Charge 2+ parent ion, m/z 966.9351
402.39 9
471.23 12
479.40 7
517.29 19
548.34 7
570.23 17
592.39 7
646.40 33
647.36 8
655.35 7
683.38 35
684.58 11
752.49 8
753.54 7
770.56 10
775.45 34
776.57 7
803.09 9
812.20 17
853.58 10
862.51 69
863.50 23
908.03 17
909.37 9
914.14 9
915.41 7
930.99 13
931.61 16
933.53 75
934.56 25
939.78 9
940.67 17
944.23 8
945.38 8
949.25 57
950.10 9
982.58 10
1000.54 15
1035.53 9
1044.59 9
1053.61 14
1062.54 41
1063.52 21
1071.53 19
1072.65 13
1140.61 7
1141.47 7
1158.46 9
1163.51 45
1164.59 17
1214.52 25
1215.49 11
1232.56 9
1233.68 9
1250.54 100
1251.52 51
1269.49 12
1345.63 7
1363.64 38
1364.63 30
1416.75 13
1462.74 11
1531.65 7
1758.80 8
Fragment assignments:
| m/z | ion |
|---|---|
| 402.39 | y3 |
| 471.23 | b3 |
| 517.29 | y4 |
| 570.23 | b4 |
| 646.40 | y5 |
| 647.36 | y5 isotope |
| 655.35 | a5 |
| 683.38 | b5 |
| 752.49 | b6-H2O |
| 770.56 | b6 |
| 775.45 | y6 |
| 776.57 | y6 isotope |
| 803.09 | y14-H2O 2+ |
| 812.20 | y14 2+ |
| 853.58 | b7-H2O |
| 862.51 | y7 |
| 863.50 | y7 isotope |
| 915.41 | y8-H2O |
| 933.53 | y8 |
| 934.56 | y8 isotope |
| 982.58 | b8-H2O |
| 1000.54 | b8 |
| 1044.59 | y9-H2O |
| 1053.61 | b9-H2O |
| 1062.54 | y9 |
| 1063.52 | y9 isotope |
| 1071.53 | b9 |
| 1072.65 | b9 isotope |
| 1140.61 | b10-H2O |
| 1141.47 | b10-NH3 |
| 1158.46 | b10 |
| 1163.51 | y10 |
| 1164.59 | y10 isotope |
| 1232.56 | y11-H2O |
| 1250.54 | y11 |
| 1251.52 | y11 isotope |
| 1345.63 | y12-H2O |
| 1363.64 | y12 |
| 1364.63 | y12 isotope |
| 1416.75 | b12 |
| 1462.74 | y13 |
| 1531.65 | b13 |
| 1758.80 | b15 |
Call: FYC[+57.0215]VLSTEASEEDLNR (confidence 0.99)
Modified residues: carbamidomethylation on C3; Calculated mass: 1931.8571 Da; Bonds covered: 13 of 15; From protein: E3 ubiquitin-protein ligase UBR4 (Ubr4, A2AN08); Location: 932-947; Neutral mass: 1931.856 Da; Residues the ladder does not order: F1-Y2, L14-N15

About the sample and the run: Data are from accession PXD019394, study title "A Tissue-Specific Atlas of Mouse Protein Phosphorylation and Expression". Species sampled: Mus musculus. Sample conditions: run type: fraction series; material: brain; extract: whole proteome, in-gel tryptic digest; fraction: 1. Peptides were generated by digestion with trypsin. Tandem mass spectra were obtained on LTQ Orbitrap by means of CID fragmentation. MS2 resolution: low (0.5 m/z tolerance).